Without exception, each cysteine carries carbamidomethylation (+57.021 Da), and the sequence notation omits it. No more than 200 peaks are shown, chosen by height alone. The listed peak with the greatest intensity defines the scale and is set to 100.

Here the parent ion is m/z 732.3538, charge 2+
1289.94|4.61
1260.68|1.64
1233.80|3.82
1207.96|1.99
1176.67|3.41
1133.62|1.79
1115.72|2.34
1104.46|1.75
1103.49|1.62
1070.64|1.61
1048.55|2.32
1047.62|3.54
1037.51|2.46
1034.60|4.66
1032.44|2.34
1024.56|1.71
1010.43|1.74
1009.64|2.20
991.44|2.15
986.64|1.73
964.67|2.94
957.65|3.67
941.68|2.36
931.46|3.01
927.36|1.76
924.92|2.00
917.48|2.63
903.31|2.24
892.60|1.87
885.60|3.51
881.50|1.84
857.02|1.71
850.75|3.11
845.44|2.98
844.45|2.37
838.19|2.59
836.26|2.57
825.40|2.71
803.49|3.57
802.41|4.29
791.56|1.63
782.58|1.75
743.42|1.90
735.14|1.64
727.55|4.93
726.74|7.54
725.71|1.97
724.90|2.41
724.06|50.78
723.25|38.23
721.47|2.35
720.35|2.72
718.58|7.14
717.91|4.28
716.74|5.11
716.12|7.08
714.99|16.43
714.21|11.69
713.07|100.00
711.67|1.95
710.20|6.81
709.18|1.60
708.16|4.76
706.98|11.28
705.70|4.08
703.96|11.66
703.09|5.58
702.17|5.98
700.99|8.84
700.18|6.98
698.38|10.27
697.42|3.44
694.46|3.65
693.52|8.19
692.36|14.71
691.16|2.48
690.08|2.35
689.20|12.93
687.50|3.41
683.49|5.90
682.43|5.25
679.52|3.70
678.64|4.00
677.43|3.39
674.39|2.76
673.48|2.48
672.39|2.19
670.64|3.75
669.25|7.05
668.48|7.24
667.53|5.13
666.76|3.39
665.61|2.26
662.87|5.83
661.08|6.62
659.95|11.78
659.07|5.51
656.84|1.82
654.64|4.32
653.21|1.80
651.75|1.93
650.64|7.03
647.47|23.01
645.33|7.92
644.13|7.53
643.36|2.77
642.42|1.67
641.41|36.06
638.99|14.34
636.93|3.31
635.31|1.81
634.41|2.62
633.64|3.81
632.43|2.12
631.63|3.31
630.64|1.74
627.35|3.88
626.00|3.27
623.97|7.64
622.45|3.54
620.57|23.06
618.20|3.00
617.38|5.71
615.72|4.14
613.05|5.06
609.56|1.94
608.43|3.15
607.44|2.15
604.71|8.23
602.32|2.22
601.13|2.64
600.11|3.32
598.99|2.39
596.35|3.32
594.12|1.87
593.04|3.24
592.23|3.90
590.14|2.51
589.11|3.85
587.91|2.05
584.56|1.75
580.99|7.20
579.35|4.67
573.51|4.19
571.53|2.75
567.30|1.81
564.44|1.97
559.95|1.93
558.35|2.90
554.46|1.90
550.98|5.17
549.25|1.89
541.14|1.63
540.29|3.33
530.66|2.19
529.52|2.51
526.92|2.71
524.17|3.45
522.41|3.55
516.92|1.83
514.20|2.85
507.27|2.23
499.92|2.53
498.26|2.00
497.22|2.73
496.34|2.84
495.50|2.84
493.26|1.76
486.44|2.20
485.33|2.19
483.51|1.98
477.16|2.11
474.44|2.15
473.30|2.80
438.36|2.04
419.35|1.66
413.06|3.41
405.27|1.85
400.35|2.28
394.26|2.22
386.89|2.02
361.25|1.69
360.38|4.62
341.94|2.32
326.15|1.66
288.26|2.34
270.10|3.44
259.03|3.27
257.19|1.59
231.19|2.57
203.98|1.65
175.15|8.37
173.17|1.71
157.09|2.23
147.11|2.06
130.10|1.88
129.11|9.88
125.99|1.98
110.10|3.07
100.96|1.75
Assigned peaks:
723.25: precursor-H2O²⁺
689.20: y13²⁺
175.15: y1 or b2
270.10: b3-H2O
110.10: Imm-H
288.26: b3
147.11: a2
First choice: SSLEGSTAPHHGQR
Posterior probability: 95%
Other candidates: none
PTMs: none
Elemental formula: C59H94N22O22
Calculated monoisotopic mass: 1462.6913 Da
Precursor error: +1.2 ppm
Backbone bonds with an ion: 2 of 13
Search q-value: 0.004
Protein: HEAT repeat-containing protein 1 (TGME49_311030, A0A125YY44)
Position in protein: 1832-1845
Taxon: Toxoplasma gondii
Observed mass: 1462.693 Da
Stretches of unproven order: S2-L3, E4-R14

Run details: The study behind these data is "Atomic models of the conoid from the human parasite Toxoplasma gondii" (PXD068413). Sample origin: Toxoplasma gondii. The protease used was trypsin. The instrument used was Orbitrap Eclipse. Low-resolution MS/MS; allow 0.5 m/z on fragment masses.